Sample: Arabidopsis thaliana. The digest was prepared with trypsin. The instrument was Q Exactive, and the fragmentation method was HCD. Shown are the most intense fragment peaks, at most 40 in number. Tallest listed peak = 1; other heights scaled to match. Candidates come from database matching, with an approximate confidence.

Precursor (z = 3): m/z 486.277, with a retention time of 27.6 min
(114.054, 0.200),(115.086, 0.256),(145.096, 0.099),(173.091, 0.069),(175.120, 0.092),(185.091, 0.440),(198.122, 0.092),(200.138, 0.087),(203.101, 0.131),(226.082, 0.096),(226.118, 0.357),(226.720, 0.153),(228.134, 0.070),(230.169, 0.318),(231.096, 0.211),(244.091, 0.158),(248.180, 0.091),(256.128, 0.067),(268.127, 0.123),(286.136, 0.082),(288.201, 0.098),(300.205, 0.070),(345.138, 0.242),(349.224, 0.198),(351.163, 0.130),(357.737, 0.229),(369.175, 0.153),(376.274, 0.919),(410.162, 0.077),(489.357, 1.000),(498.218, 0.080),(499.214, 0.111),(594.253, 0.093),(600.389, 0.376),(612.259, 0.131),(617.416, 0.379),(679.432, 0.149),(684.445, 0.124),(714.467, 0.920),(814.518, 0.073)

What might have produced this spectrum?
(ac)-AATTENLPQLK(tmt) (prob. 0.99)

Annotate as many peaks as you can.
mz,ion
114.054,b1
145.096,int AT-CO
173.091,int AT
185.091,b2
198.122,int PQ-CO
200.138,int NL-CO
203.101,int TT
226.082,int EN-H2O
226.118,int PQ
228.134,int NL
230.169,whole tag
231.096,int TE
244.091,int EN
268.127,b3-H2O
286.136,b3
345.138,int TEN
349.224,y4-NH3++
357.737,y4++
369.175,b4-H2O
376.274,y1
489.357,y2
498.218,b5-H2O
600.389,y3-NH3
612.259,b6-H2O
617.416,y3
714.467,y4

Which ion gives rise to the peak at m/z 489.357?
The annotation at m/z 489.357 is y2, which stands for the last 2 residues (LK), charge 1+.

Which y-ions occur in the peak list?
y1, y2, y3 and y4.